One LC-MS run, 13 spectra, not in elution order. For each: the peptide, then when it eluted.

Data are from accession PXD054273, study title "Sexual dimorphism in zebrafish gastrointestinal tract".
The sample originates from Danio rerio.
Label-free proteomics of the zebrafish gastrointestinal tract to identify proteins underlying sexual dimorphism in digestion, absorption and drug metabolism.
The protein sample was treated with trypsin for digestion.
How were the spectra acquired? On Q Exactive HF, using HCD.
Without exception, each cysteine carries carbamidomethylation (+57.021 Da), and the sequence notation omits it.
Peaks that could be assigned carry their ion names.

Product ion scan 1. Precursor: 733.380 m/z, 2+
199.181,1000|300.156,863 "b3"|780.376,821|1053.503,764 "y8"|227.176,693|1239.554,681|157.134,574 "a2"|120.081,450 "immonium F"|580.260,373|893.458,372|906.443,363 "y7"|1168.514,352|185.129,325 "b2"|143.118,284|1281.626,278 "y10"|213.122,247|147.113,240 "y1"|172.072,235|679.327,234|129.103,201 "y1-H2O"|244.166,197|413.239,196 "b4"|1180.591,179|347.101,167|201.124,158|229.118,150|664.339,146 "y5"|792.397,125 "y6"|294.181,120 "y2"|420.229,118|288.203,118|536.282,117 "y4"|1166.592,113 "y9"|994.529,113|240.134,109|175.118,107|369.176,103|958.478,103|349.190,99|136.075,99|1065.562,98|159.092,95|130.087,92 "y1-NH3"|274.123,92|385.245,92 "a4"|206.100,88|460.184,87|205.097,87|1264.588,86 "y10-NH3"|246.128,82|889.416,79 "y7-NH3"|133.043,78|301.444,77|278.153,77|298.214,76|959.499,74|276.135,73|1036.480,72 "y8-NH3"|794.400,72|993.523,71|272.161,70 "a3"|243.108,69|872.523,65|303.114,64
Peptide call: AIDLFNQQNQFK (90%)
Further peaks fit a co-eluting peptide: LLADCITVCAAMK/2 at m/z 733.36, with b2 227.176, y2 278.153, b3 298.214, y3 349.190, y4 420.229, y5 580.260, y6 679.327, y7 780.376, y8 893.458, y10 1168.514, y11 1239.554
tR = 60.2 min

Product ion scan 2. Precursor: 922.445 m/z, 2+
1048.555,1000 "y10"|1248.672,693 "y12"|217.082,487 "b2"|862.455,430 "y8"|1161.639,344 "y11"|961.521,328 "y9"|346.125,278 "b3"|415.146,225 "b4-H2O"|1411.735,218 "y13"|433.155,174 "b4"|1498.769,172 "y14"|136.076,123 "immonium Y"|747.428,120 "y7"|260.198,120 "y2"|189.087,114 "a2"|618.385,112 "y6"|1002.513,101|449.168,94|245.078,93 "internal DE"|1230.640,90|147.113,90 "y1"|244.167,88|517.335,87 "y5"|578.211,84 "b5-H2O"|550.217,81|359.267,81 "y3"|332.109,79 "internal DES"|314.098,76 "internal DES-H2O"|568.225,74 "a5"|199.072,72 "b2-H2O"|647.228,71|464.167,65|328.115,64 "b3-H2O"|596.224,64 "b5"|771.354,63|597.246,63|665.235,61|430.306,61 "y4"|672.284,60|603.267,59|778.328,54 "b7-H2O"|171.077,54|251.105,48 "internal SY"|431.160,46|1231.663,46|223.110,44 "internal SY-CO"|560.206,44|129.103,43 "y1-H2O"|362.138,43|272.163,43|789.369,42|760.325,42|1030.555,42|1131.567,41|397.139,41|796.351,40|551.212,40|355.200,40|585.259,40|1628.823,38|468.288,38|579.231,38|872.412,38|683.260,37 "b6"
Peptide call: TDESYSLSVDETSAVLK (99%)
tR = 60.6 min

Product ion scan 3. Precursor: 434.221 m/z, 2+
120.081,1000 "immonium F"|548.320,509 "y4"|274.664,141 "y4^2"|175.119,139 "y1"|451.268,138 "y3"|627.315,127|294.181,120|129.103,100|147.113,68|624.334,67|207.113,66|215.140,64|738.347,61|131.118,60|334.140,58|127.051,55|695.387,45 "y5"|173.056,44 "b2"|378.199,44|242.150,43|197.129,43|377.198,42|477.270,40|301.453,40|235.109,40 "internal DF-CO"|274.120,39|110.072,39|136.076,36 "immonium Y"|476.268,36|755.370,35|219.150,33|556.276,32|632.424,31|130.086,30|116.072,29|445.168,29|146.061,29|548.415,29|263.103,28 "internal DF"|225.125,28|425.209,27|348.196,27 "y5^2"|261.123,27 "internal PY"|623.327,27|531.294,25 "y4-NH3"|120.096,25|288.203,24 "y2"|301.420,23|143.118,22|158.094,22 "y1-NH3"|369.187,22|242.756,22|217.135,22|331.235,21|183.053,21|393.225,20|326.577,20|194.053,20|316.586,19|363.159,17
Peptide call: GDFPYIR (98%)
tR = 43.9 min

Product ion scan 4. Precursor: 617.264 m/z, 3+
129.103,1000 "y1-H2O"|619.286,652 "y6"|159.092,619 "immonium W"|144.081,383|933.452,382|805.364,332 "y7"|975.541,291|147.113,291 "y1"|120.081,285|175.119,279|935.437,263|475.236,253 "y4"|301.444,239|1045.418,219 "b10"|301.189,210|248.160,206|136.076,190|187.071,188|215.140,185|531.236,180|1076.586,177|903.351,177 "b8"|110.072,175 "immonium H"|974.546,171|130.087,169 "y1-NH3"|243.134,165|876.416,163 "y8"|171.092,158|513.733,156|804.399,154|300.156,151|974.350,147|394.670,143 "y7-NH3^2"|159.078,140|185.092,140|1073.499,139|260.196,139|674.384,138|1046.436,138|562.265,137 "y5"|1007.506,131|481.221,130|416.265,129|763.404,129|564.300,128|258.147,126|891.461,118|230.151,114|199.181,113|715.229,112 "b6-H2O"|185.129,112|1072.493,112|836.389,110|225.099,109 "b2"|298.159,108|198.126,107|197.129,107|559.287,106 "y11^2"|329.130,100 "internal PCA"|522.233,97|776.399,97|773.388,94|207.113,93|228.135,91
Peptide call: SHCCSTLGAAWGSPCAK (99%)
tR = 30.0 min

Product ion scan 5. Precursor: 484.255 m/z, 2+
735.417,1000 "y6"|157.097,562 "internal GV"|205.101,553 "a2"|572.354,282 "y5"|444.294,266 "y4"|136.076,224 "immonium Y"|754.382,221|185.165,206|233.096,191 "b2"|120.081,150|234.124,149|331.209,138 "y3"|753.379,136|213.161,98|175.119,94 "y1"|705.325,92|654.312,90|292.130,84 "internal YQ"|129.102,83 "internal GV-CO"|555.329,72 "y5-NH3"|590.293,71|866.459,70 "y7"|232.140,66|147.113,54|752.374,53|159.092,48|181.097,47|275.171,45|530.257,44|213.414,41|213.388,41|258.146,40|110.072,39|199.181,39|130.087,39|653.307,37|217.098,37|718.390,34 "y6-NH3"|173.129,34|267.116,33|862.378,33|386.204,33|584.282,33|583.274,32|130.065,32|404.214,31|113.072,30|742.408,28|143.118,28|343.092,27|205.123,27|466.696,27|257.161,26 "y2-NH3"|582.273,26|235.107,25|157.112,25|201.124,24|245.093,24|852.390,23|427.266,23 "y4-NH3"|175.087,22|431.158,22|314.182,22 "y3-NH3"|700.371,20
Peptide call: TMYQLGVR (99%)
Further peaks fit a co-eluting peptide: NFDWEQK/2 at m/z 483.72, with y1 147.113, y2 275.171, y3 404.214, y4 590.293, y5 705.325, y6 852.390
tR = 32.7 min

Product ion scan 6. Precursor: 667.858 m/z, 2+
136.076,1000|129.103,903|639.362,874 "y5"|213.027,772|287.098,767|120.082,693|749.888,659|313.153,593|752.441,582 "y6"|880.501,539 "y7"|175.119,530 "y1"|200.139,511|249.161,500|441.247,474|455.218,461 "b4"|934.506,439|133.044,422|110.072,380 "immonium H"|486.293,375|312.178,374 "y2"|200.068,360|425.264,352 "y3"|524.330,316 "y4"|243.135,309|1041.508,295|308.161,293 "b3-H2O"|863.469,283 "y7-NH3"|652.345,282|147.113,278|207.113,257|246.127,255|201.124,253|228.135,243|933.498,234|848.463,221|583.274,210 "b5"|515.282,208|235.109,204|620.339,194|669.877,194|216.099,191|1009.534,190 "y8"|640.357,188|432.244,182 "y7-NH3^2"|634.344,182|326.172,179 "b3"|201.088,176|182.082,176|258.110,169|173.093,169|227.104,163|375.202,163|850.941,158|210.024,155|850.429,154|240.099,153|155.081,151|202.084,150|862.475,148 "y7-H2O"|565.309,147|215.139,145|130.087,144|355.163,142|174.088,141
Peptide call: [Gln->pyro-Glu]-QTLEQIDVIHR (99%)
tR = 56.9 min

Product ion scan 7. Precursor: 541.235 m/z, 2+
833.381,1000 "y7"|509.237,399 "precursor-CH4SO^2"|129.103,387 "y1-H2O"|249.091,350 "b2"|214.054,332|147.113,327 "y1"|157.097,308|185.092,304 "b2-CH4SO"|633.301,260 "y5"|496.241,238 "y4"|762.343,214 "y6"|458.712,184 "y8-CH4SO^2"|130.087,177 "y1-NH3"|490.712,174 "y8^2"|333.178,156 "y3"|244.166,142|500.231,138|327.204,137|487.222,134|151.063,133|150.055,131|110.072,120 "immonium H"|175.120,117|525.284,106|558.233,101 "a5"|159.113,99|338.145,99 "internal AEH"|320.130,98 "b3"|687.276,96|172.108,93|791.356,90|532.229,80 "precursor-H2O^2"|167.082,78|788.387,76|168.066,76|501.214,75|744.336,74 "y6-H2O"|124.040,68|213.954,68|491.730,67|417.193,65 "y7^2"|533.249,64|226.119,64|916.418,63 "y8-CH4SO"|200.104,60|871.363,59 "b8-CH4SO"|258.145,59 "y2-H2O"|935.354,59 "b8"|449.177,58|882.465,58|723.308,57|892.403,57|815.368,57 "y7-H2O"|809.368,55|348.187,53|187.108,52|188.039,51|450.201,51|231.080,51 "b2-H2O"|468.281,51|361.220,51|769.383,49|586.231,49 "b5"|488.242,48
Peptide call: TM[Oxidation]AEHYGEK (99%)
tR = 6.6 min

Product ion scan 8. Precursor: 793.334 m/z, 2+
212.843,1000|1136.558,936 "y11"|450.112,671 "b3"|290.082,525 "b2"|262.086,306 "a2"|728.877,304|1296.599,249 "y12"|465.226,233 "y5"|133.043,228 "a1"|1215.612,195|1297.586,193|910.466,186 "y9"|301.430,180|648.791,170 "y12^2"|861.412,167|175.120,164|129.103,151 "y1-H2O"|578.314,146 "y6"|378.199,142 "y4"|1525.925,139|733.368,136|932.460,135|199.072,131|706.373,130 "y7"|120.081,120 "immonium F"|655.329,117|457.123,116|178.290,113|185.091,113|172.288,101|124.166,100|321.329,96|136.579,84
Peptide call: CECPEGFQLSSSGK (99%)
tR = 32.5 min

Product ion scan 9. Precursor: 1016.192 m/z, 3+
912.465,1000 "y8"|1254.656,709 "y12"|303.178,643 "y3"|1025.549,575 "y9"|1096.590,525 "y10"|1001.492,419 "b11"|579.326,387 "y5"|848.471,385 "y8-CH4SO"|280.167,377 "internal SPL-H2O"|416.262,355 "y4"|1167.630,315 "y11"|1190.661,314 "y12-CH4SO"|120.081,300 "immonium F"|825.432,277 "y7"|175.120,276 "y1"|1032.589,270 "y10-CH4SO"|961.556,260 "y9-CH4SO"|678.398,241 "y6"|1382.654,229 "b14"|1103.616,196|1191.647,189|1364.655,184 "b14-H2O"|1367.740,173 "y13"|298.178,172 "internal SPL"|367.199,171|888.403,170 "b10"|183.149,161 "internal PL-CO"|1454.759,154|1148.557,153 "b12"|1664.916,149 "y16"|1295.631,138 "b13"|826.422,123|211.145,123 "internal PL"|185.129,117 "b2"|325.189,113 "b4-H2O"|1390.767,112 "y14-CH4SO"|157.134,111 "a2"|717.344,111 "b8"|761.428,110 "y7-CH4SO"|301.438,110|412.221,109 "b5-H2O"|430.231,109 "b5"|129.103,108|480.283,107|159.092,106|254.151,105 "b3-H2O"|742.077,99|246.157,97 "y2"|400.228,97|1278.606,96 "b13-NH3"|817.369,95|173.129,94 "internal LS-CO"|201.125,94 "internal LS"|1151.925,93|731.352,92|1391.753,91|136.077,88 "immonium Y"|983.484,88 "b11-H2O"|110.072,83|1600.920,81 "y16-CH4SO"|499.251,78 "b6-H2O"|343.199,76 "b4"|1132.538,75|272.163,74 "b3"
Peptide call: ALSASSAEGNIFFSPLSISAALSM[Oxidation]VYLGAR (99%)
tR = 75.9 min

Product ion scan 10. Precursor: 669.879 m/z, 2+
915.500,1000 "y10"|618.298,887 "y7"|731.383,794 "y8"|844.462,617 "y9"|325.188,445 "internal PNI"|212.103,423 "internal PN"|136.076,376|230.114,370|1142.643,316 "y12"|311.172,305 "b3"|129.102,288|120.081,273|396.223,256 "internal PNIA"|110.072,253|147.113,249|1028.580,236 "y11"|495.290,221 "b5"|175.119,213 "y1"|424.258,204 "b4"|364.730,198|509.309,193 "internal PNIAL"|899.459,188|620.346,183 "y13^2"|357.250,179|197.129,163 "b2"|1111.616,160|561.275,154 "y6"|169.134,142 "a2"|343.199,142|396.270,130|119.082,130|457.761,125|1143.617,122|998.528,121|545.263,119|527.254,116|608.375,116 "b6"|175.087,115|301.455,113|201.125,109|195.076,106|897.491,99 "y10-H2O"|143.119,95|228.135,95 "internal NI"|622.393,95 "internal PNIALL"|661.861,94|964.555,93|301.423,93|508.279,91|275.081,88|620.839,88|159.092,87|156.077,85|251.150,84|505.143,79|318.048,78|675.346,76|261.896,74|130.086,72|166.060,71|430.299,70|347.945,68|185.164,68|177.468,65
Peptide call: VPNIALLGSGGGQR (99%)
Further peaks fit a co-eluting peptide: TQLVAGTNYFVK/2 at m/z 670.86, with y1 147.113, b2 230.114, b3 343.199, y8 899.459, y9 998.528, y10 1111.616
tR = 51.5 min

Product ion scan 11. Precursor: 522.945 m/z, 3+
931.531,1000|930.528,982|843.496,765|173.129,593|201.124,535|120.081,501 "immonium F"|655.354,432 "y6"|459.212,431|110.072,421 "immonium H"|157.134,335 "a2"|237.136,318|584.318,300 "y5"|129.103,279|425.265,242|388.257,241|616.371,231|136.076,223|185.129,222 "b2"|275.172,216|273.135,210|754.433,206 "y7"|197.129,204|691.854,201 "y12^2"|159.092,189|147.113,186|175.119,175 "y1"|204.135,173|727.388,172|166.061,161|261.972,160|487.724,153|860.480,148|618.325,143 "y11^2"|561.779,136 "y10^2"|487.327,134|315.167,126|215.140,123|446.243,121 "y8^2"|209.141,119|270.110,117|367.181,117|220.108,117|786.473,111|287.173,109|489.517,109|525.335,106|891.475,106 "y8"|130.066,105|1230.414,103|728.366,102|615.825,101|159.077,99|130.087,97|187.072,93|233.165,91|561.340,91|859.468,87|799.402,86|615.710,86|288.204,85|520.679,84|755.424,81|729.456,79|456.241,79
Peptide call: LAFLACHVAPTNPR (99%)
Further peaks fit a co-eluting peptide: ISGGLEVLAGK/2 at m/z 522.31, with y1 147.113, b2 201.124, y2 204.135, y3 275.172, b4 315.167, y4 388.257, y5 487.327, y6 616.371, y7 729.456, y8 786.473, y9 843.496, y10 930.528
tR = 44.0 min

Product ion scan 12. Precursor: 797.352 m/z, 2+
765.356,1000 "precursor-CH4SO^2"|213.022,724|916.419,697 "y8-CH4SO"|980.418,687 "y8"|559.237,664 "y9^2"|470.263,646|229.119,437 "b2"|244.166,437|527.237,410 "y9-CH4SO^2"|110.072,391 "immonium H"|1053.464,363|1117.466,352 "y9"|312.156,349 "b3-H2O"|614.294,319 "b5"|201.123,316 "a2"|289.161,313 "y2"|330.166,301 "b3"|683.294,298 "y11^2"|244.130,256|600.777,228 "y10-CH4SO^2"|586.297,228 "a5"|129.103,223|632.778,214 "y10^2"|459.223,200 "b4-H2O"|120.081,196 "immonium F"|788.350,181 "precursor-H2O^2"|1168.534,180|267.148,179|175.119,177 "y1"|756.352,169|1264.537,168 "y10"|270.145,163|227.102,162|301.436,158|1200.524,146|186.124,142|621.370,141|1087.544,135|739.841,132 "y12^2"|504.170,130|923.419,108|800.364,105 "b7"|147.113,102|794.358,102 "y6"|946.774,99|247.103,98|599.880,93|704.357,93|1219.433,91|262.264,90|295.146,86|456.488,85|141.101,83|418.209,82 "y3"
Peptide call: DLTFHGEM[Oxidation]QTENR (99%)
tR = 19.1 min

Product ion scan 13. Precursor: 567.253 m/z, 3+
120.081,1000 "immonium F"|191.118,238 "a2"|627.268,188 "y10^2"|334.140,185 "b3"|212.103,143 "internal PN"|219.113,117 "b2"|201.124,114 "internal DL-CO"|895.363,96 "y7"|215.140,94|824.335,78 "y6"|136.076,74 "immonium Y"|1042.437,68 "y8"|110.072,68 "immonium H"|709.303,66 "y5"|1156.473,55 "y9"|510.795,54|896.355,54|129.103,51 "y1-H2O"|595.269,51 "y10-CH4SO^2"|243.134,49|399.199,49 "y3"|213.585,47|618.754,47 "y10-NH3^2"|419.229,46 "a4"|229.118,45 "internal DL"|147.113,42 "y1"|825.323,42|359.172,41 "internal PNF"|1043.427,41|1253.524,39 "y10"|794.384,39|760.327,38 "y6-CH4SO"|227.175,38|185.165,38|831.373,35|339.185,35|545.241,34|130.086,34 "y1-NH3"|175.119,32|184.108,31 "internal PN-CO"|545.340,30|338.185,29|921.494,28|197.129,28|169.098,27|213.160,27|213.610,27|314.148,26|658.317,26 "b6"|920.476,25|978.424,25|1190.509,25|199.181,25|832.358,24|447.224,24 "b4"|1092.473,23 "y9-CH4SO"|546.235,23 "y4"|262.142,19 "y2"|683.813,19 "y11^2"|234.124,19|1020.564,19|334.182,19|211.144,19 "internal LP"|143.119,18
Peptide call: FADLPNFADYM[Oxidation]HDK (99%)
tR = 63.0 min